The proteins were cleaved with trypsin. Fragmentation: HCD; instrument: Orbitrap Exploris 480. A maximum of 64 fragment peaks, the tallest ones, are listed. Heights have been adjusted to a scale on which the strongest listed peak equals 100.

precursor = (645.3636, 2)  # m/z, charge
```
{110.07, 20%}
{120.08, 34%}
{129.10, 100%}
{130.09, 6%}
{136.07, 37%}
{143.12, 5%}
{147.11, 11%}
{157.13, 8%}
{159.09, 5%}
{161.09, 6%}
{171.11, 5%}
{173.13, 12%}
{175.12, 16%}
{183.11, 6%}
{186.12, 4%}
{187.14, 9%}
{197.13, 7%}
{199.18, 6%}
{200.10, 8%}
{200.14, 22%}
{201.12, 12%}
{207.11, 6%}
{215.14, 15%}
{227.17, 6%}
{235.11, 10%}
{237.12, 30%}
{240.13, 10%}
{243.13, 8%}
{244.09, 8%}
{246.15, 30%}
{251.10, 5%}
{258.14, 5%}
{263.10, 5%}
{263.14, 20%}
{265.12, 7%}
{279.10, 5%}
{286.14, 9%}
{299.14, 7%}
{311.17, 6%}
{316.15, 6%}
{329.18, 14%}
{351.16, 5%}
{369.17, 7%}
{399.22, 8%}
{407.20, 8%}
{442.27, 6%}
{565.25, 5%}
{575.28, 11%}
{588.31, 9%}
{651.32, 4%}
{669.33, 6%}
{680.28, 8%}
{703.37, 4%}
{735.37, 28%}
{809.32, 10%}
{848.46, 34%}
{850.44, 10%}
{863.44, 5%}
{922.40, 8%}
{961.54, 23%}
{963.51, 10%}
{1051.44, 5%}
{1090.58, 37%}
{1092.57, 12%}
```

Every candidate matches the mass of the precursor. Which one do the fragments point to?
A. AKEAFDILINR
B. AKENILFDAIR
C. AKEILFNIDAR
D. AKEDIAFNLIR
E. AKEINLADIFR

The answer is C. b and y ions matched in the spectrum: 5 for A, 6 for B, 10 for C, 5 for D and 8 for E.

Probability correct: 99%
Peak identities: 120.08 -> imm. F; 175.12 -> y1; 183.11 -> b2-NH3; 200.14 -> b2; 246.15 -> y2; 311.17 -> b3-H2O; 329.18 -> b3; 442.27 -> b4; 588.31 -> y5; 735.37 -> y6; 848.46 -> y7; 961.54 -> y8; 1090.58 -> y9